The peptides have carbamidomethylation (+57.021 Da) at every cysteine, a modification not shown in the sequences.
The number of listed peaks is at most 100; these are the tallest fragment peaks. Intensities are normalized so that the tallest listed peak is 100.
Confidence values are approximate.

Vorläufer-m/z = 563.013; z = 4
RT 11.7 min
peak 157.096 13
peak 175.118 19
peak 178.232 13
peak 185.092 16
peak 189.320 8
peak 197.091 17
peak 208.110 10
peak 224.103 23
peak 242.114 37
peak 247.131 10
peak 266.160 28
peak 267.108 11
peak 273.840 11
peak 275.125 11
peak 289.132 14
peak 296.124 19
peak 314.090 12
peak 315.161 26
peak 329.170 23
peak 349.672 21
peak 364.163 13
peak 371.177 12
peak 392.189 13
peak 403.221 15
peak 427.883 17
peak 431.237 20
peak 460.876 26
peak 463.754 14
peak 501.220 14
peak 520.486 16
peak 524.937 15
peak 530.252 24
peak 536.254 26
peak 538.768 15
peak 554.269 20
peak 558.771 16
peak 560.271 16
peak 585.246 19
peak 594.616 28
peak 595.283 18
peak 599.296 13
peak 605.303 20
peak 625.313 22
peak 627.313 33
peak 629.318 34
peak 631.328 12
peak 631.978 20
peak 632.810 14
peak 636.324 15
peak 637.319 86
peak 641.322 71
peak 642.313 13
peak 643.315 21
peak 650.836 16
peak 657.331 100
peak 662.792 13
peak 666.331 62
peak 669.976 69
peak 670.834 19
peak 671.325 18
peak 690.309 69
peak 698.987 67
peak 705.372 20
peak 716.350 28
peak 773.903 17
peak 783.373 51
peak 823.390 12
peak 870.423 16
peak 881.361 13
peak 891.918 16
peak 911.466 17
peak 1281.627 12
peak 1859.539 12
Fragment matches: 175.12 y1 +R; 431.24 y3 +QQ; 560.27 y4 +E; 657.33 y5 +P; 329.17 y5++; 881.36 y7 +GS(ph); 585.25 y9++ +CK; 690.31 y11++ +PL; 594.62 y14+++ +HHK; 669.98 y16+++ +PE; 698.99 y17+++ +S; 242.11 b3 +GPS; 870.42 b8; 783.37 y7-H3PO4; 392.19 y7-H3PO4++; 911.47 y8-H3PO4; 536.25 y9-H3PO4++; 1281.63 y11-H3PO4; 641.32 y11-H3PO4++; 705.37 y12-H3PO4++; 773.90 y13-H3PO4++; 224.10 b3-H2O; 157.10 internal PS-CO; 185.09 internal PS; 247.13 internal HH-CO; 266.16 internal HK; 267.11 internal EH; 275.13 internal HH; 289.13 internal CK; 364.16 internal PEH; 371.18 internal PLC; 403.22 internal HHK; 501.22 internal PEHH; 629.32 internal PEHHK
Proposed sequence: GPSPEHHKPLCKGS(ph)PEQQR
Confidence: 99%
Monoisotopic mass: 2248.0209 Da; Explained intensity: 54%; Bonds covered: 10 of 18; Taxon: Mus musculus; Neutral mass: 2248.023 Da

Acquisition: In terms of species, the sample is from Mus musculus. Experimental condition: strain: C57; material: sensorimotor cortex homogenate; treatment: alpha-synuclein preformed fibrils; time: 3 months post-injection; extract: phosphopeptide enrichment (PolyMAC). The digestion used trypsin. Which instrument and fragmentation? Orbitrap Fusion Lumos and HCD.